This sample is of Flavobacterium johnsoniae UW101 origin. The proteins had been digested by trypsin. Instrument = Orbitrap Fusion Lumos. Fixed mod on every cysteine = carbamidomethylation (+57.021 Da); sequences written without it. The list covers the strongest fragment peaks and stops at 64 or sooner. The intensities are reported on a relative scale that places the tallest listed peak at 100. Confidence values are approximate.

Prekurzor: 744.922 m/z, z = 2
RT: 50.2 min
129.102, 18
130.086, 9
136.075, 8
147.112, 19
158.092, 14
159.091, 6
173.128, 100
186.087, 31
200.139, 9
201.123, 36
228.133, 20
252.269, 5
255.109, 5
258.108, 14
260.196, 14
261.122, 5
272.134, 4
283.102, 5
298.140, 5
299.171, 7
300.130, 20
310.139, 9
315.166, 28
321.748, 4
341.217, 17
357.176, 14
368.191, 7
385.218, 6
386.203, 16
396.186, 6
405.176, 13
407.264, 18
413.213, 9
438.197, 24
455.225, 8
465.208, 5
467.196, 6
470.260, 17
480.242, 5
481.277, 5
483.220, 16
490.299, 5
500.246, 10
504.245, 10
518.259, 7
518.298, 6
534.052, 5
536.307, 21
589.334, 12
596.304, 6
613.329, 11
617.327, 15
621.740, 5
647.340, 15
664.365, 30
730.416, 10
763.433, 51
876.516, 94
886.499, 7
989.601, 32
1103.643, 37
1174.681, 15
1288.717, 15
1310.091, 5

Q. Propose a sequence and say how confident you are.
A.
  SLNANILVQEFIK (prob. 99%)

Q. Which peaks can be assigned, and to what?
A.
129.102: y1-H2O+
130.086: y1-NH3+
147.112: y1+
158.092: internal NA-CO
173.128: a2+
186.087: internal NA
200.139: internal LN-CO
201.123: b2+
228.133: internal LN
258.108: internal QE
260.196: y2+
298.140: b3-NH3+
299.171: internal LNA
300.130: internal NAN
315.166: b3+
341.217: internal NIL
357.176: internal VQE
368.191: b4-H2O+
386.203: b4+
405.176: internal QEF
407.264: y3+
413.213: internal LNAN
470.260: internal LVQE
483.220: b5-NH3+
500.246: b5+
504.245: internal VQEF
518.259: internal QEFI
518.298: y4-H2O+
536.307: y4+
596.304: b6-NH3+
613.329: b6+
647.340: y5-NH3+
664.365: y5+
763.433: y6+
876.516: y7+
989.601: y8+
1103.643: y9+
1174.681: y10+
1288.717: y11+

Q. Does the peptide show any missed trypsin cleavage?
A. Missed cleavages: none.

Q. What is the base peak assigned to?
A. For m/z 173.128, the assignment is a2+: the first 2 residues (SL), charge 1+, minus CO.